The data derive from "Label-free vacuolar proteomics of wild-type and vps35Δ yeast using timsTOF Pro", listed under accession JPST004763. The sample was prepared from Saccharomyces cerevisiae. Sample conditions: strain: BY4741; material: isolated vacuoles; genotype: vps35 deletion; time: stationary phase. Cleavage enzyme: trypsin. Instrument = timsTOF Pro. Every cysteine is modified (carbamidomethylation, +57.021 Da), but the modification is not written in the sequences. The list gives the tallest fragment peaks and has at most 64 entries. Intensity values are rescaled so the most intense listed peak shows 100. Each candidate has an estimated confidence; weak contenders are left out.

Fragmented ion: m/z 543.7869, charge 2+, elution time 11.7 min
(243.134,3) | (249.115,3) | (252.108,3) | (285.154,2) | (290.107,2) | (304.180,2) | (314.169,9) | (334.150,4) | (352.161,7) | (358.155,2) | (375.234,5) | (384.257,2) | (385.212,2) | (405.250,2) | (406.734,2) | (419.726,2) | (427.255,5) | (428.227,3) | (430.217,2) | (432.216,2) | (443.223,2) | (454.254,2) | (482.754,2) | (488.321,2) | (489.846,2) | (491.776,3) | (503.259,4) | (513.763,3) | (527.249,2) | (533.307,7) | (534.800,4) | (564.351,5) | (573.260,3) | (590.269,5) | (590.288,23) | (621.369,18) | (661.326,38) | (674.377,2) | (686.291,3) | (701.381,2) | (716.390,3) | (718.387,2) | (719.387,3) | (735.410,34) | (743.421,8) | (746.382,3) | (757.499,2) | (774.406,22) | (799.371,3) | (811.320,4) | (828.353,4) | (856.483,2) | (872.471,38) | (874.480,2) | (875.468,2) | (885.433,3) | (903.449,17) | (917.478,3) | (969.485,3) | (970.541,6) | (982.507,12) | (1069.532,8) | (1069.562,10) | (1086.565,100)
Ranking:
  DVHNGYILR, probability 99%
Formula: C48H75N15O14; Monoisotopic mass: 1085.5618 Da; Bonds covered: 6 of 8
Peaks accounted for:
y4: 564.351
y5: 621.369
y6: 735.410
y7: 872.471
b3: 352.161
b6: 686.291
b7: 799.371
y3-NH3: 384.257
y6-NH3: 718.387
y7-NH3(2+): 428.227
b3-H2O: 334.150
prec: 1086.565